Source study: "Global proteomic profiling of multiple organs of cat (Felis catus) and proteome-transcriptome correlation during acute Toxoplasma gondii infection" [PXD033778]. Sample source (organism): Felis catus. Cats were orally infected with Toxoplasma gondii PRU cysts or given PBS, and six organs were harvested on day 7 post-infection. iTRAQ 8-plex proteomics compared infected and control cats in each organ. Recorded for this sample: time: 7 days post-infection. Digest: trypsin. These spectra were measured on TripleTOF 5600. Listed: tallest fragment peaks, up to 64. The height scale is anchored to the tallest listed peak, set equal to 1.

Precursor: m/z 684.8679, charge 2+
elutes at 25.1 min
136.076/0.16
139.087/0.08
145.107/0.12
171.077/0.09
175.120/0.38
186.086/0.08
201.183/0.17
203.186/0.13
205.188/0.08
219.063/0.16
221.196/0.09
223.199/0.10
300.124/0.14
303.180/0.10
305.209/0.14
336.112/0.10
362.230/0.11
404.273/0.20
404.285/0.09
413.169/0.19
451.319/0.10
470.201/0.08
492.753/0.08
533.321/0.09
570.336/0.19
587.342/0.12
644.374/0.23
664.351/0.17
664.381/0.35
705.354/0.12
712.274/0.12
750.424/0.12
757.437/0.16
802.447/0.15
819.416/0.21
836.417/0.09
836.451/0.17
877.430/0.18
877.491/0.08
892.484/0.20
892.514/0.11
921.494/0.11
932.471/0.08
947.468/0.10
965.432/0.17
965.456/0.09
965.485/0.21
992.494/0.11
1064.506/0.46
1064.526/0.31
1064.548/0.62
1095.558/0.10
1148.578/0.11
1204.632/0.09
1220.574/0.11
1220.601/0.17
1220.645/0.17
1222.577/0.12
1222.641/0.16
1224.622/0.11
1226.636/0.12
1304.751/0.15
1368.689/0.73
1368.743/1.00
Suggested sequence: (+304.21)-VEGDNIYVR
Match confidence: fairly high
Other possibilities: n/a
Mods: an iTRAQ 8-plex tag on the N-terminus; Formula: C53[13C]7H97N16[15N]O19; Theoretical neutral mass: 1367.7352 Da; Observed mass: 1367.721 Da; Order taken from the database: G3-D4, I6-Y7
Fragment assignments:
prec: 1368.743
y1: 175.120
y5: 664.381
b5: 819.416
imm. Y: 136.076
y8-H2O: 947.468
b7: 1095.558
b1: 404.285
b2: 533.321
y7: 836.417
y8: 965.456